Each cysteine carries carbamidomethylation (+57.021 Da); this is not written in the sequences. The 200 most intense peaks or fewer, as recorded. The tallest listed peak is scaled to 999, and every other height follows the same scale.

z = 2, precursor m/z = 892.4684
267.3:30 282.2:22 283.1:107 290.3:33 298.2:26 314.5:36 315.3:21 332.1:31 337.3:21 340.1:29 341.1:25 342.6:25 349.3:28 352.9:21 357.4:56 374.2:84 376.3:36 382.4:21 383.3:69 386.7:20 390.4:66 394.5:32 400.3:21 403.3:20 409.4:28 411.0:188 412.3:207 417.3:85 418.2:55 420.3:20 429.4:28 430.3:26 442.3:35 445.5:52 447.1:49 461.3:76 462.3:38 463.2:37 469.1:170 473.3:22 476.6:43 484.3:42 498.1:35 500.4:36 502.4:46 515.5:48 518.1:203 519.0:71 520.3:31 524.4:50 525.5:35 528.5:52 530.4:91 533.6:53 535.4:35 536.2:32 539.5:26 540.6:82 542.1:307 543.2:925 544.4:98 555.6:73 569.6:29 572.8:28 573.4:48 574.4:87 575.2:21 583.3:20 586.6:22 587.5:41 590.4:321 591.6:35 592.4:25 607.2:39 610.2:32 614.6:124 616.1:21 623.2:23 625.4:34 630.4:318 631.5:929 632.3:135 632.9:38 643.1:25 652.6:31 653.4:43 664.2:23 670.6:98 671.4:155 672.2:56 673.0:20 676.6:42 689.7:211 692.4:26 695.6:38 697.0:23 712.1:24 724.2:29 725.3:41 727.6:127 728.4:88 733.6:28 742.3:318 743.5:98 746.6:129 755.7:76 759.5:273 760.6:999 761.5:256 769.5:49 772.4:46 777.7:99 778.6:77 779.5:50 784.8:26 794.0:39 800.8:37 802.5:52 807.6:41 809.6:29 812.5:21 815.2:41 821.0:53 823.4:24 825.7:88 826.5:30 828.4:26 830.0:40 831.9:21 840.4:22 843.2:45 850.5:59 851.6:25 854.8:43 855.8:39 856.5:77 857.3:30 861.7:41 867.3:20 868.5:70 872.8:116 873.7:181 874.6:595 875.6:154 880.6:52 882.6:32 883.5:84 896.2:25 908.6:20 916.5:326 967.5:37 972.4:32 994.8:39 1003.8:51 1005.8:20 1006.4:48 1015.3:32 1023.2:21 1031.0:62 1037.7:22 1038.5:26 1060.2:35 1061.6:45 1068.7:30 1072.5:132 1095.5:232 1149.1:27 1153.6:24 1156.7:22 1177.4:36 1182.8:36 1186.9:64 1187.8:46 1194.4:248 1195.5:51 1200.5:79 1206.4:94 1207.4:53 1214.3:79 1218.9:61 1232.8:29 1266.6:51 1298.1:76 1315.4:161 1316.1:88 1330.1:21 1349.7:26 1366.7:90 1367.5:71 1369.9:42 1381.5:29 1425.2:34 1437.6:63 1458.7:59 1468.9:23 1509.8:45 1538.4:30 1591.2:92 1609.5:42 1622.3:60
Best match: AVQAVDQGVNIVNETAR
Posterior probability: 0.99
Alternatives: none
Molecular formula: C74H126N24O27
Calculated mass: 1782.9224 Da
Error: -0.1 ppm
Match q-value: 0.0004
Protein's organism: Anaerotignum neopropionicum
Ion assignments: b3-NH3 = 282.2, b5 = 469.1, y5 = 590.4, y6-H2O = 671.4, y7 = 802.5, b9-H2O = 850.5, b9-H2O isotope = 851.6, b9 = 868.5, precursor-H2O++ = 883.5, y8 = 916.5, y10 = 1072.5, b11 = 1095.5, b12 = 1194.4, b12 isotope = 1195.5, y11 = 1200.5

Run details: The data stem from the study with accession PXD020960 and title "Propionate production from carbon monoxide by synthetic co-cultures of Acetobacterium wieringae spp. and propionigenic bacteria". The study's record names Acetobacterium wieringae and Anaerotignum neopropionicum DSM 3847. Sample details: strain: Acetobacterium wieringae strain JM + Anaerotignum neopropionicum DSM 3847; material: cell pellet; treatment: carbon monoxide with 20 mM acetate; medium: basal medium with 1 mM formate, 0.1 g/L yeast extract, 20 mM acetate, CO/N2/CO2 (50:30:20) headspace; time: day 15; extract: SDS lysate, in-gel trypsin digest; fraction: gel slice 1. For digestion, trypsin was used. Fragment spectra were generated by CID and measured on LTQ Orbitrap. Fragment m/z values are accurate only to about 0.5.